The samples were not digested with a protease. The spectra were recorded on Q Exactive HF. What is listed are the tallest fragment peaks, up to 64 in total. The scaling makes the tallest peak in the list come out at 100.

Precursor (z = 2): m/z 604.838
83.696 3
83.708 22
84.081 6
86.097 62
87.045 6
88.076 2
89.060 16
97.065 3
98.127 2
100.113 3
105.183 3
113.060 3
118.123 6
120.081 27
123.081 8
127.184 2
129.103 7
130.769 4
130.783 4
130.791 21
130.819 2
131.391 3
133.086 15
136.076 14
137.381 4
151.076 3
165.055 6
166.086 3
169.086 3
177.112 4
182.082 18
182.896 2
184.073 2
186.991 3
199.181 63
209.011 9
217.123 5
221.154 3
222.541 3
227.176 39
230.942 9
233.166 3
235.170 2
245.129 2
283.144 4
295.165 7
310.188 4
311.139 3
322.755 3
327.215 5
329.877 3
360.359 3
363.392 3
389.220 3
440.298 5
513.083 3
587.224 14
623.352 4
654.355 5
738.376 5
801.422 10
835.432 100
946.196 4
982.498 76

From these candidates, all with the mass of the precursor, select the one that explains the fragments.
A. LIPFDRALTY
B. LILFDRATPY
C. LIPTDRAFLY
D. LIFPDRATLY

D.

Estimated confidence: confident
Peak identities:
182.082,y1 +Y
295.165,y2 +L
623.352,y5 +RAT
738.376,y6 +D
835.432,y7 +P
982.498,y8 +F
227.176,b2 +LI
199.181,a2
245.129,internal-FP
654.355,internal-PDRATL
86.097,imm L/I
120.081,imm F
136.076,imm Y